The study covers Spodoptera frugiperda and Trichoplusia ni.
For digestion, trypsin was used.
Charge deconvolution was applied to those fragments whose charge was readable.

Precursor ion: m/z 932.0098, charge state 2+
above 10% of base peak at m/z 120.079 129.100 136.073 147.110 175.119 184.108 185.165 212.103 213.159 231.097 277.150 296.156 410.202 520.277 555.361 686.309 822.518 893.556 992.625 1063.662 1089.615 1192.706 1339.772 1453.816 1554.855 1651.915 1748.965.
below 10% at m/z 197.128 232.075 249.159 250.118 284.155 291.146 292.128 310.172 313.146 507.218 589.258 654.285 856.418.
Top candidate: NPPTNFEAVAPGIPVLAR [0.99]
Intensity explained: 81%; Backbone bonds with an ion: 12 of 17; Order not shown by the fragments: P11-I13, P14-A17
Interpreted peaks:
120.08 → Imm-F
175.12 → y1+
184.11 → a2+
185.17 → int. VL-CO
197.13 → int. PV
212.10 → b2+
213.16 → int. VL
291.15 → b3-H2O+
292.13 → b3-NH3+
410.20 → b4+
507.22 → b5-NH3+
555.36 → y5+
589.26 → int. PTNFE
654.29 → b6-NH3+
686.31 → int. PPTNFE
822.52 → y8+
893.56 → y9+
992.63 → y10+
1063.66 → y11+
1192.71 → y12+
1339.77 → y13+
1453.82 → y14+
1554.86 → y15+
1651.92 → y16+
1748.97 → y17+